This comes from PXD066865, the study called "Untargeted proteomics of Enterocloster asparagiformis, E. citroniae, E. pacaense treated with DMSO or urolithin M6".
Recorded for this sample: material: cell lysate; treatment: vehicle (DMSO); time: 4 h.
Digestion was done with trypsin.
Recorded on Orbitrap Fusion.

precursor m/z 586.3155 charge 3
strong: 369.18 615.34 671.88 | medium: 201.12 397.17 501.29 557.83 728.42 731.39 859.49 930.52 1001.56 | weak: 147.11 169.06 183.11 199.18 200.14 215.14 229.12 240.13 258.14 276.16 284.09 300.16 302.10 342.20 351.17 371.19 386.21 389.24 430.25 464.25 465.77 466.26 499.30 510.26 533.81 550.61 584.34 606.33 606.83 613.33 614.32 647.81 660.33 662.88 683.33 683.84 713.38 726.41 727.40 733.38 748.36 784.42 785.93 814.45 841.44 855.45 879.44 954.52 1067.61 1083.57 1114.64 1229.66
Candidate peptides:
#1 EGDILDLAAKDNIIEK, probability 99%
Monoisotopic mass: 1755.9254 Da
Organism: [Clostridium] asparagiforme
Neutral mass: 1755.925 Da
Matched peaks:
ion	m/z
y1	147.11
b2-H2O	169.06
internal-AK	200.14
internal-DI-CO	201.12
internal-DI	229.12
y2-H2O	258.14
y2	276.16
b3-H2O	284.09
internal-DLA	300.16
b3	302.10
internal-DIL	342.20
internal-DLAA	371.19
y3	389.24
b4-H2O	397.17
y7++	430.25
y8++	465.77
y9++	501.29
b5-H2O	510.26
y10++	557.83
y11-H2O++	606.33
y11-NH3++	606.83
y11++	615.34
y12-H2O++	662.88
y12++	671.88
y6-H2O	713.38
y13++	728.42
y6	731.39
y14++	785.93
y15++	814.45
y7	859.49
y8	930.52
y9	1001.56
y10	1114.64
y11	1229.66